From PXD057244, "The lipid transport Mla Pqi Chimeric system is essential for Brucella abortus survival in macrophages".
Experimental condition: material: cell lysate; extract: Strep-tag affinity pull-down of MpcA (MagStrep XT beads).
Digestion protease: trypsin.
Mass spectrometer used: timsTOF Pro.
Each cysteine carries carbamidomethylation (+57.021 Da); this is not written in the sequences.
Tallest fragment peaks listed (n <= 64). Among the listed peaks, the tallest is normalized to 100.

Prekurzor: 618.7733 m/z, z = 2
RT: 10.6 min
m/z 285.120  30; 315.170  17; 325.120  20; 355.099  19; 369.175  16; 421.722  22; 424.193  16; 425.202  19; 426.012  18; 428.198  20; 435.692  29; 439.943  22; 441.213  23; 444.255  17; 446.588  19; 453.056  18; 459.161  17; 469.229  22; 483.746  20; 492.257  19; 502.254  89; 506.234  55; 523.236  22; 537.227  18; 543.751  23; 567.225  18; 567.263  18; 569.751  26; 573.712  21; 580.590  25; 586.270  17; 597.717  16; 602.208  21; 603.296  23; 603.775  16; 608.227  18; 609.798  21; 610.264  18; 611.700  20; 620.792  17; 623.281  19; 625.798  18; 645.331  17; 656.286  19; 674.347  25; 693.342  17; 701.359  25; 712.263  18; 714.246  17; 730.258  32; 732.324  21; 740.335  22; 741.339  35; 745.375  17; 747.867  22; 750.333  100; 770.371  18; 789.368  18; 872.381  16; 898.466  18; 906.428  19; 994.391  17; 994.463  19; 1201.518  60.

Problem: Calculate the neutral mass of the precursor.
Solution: 1235.532 Da, which is the difference m/z − 1.00728 multiplied by 2.

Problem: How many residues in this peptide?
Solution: 11 residues.

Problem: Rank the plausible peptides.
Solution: ENSGVM(ox)TPEEK (confidence 0.99)

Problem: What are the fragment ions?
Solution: 425.202 -> y7++ | 502.254 -> y4 | 586.270 -> y5-NH3 | 603.296 -> y5 | 610.264 -> precursor-NH3++ | 732.324 -> y6-H2O | 750.333 -> y6 | 906.428 -> y8

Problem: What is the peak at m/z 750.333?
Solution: The ion at m/z 750.333 is y6, corresponding to the last 6 residues (MTPEEK), charge 1+.

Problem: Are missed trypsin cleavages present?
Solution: None.

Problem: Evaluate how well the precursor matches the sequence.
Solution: theoretical_mz=618.7743; error=-1.6 ppm.

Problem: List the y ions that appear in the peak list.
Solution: y4, y5, y6, y7 and y8.